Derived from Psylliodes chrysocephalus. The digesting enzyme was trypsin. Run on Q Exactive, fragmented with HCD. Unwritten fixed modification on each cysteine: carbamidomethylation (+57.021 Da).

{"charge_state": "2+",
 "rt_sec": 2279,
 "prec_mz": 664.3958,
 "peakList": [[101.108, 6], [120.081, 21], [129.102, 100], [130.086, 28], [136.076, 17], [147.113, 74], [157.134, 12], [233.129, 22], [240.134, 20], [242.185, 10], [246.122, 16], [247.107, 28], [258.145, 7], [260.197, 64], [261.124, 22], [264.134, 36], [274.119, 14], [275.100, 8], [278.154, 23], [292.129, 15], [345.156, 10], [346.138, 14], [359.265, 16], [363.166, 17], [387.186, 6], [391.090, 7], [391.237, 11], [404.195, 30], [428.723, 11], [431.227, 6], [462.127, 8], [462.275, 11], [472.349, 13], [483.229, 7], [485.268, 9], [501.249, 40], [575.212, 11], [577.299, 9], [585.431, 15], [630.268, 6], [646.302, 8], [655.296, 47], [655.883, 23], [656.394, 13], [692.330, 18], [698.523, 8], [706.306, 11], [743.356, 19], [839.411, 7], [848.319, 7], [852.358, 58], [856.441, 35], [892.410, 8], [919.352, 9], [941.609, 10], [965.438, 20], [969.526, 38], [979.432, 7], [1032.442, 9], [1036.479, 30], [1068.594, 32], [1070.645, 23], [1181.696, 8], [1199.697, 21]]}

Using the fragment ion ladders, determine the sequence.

Precursor m/z = 664.3958, charge = 2+, neutral mass = 1326.777 Da.

y series, reading in from the C-terminus, initial value water plus a proton (19.018):
y1 147.113: +128.095 = K
y2 260.197: +113.084 = L/I
y3 359.265: +99.068 = V
y4 472.349: +113.084 = L/I
y5 585.431: +113.082 = L/I
y6 698.523: +113.092 = L/I
y8 941.609: +243.086 = possibly D + Q, or E + N, or G + W (order not shown)
y9 1070.645: +129.036 = E
y10 1199.697: +129.052 = E
MH+ exceeds the last y ion by 128.09, corresponding to K

b ladder, read from the N-terminal end, beginning with a proton (1.007):
b2 258.145: +257.138 = possibly E + K, or R + T (order not shown)
b3 387.186: +129.041 = E
b5 630.268: +243.082 = possibly D + Q, or E + N, or G + W (order not shown)
b6 743.356: +113.088 = L/I
b7 856.441: +113.085 = L/I
b8 969.526: +113.085 = L/I
b9 1068.594: +99.068 = V
Remainder from the last b ion to MH+ minus water: 241.18 = possibly K + L/I (order not shown)

That gives KEE<gap 243.082>LLLVLK; these steps do not settle the rest. Each L may be isoleucine.

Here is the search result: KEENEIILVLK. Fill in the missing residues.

NE weighs 243.086, for the gap of 243.082.
Total: 1326.776 Da calculated, 1326.777 Da from the precursor.

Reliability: very high, 99%
Interpreted peaks:
ion	m/z
y1-H2O	129.102
y1	147.113
y2	260.197
b8	969.526
b7	856.441
b9	1068.594
y1-NH3	130.086
y9	1070.645
precursor-NH3²⁺	655.883
y10	1199.697
b2-H2O	240.134
b6	743.356
y3	359.265
y5	585.431
y4	472.349
b7²⁺	428.723
y2-H2O	242.185
y8	941.609
b8²⁺	485.268
y6	698.523
b2	258.145
b7-NH3	839.411
b3	387.186
a1	101.108
b5	630.268
Probably co-isolated: QYAICDDALMK, 2+, precursor 664.30. Ions: y2 278.154, b2 292.129, b3 363.166, y3 391.237, y4 462.275, y5 577.299, y6 692.330, y7 852.358, y8 965.438, y9 1036.479